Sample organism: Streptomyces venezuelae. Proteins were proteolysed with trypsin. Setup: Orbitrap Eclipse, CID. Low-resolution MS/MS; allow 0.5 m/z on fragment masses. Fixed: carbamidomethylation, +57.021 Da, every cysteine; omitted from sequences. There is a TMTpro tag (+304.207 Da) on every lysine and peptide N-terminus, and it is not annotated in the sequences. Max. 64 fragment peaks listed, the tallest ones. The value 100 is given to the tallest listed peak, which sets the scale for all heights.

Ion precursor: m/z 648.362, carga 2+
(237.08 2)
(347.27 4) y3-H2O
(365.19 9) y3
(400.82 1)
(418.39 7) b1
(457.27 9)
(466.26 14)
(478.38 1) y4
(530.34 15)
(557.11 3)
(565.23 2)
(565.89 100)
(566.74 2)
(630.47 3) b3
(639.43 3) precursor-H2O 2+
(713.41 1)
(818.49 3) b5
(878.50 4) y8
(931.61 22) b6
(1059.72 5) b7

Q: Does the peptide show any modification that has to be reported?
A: None to report.

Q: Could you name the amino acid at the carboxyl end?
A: Phenylalanine, symbol F.

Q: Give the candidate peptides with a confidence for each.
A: LPDSTIQAF
Probability: 99%

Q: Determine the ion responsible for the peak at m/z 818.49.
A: The ion observed at m/z 818.49 is b5. It represents the first 5 residues (LPDST), charge 1+.